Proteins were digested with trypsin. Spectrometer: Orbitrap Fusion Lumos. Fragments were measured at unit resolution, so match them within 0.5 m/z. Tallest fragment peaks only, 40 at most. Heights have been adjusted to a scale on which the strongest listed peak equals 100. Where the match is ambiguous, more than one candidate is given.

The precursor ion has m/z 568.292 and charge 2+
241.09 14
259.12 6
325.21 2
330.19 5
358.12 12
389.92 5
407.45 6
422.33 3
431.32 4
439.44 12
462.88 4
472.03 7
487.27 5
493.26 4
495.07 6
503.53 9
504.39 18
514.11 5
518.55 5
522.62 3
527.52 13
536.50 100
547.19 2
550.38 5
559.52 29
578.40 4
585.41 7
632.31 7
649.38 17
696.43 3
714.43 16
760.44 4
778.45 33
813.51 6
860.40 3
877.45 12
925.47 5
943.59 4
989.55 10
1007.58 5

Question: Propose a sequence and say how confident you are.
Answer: (ac)-SEVEAM(ox)RKK
Estimated probability: 99%

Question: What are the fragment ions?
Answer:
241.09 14 b2-H2O
259.12 6 b2
325.21 2 y5 2+
330.19 5 a3
358.12 12 b3
389.92 5 y6 2+
407.45 6 n/a
422.33 3 n/a
431.32 4 y3
439.44 12 y7 2+
462.88 4 n/a
472.03 7 n/a
487.27 5 b4
493.26 4 n/a
495.07 6 n/a
503.53 9 n/a
504.39 18 n/a
514.11 5 n/a
518.55 5 n/a
522.62 3 n/a
527.52 13 n/a
536.50 100 n/a
547.19 2 n/a
550.38 5 n/a
559.52 29 precursor-H2O 2+
578.40 4 y4
585.41 7 n/a
632.31 7 y5-NH3
649.38 17 y5
696.43 3 n/a
714.43 16 n/a
760.44 4 y6-H2O
778.45 33 y6
813.51 6 n/a
860.40 3 y7-NH3
877.45 12 y7
925.47 5 n/a
943.59 4 n/a
989.55 10 b8 or y8-NH3
1007.58 5 n/a

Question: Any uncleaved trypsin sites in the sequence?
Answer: 2 (after R7 and K8).